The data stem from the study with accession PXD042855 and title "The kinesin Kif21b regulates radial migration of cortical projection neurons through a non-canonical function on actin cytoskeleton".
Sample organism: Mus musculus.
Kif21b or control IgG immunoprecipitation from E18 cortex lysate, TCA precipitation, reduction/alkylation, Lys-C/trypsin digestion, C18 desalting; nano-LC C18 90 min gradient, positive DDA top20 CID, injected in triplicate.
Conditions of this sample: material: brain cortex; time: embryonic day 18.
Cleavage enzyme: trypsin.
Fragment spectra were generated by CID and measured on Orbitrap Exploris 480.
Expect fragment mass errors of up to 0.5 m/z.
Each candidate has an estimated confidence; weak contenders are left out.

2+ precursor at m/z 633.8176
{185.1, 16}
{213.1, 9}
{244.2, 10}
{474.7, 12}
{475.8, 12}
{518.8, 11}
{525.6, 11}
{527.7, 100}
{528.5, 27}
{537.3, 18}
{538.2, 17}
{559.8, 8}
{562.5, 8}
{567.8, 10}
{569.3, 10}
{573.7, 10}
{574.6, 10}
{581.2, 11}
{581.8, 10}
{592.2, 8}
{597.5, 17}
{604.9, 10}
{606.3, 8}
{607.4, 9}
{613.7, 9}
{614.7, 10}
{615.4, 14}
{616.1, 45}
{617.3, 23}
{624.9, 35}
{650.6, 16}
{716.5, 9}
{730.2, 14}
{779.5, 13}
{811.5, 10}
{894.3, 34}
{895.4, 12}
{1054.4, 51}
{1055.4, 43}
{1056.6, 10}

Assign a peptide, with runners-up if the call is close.
LVC(+57.02)DEIYNIK
Match confidence: 0.99

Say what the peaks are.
{"y4": 537.3, "y5": 650.6, "y6": 779.5, "y7": 894.3, "y8": 1054.4, "y8^2": 527.7, "b2": 213.1, "b5": 617.3, "b6": 730.2, "a2": 185.1, "prec-H2O^2": 624.9, "y7 iso1": 895.4, "y8 iso1": 1055.4}

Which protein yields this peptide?
eIF-2-alpha kinase GCN2 (Eif2ak4, Q9QZ05), residues 1617 to 1626.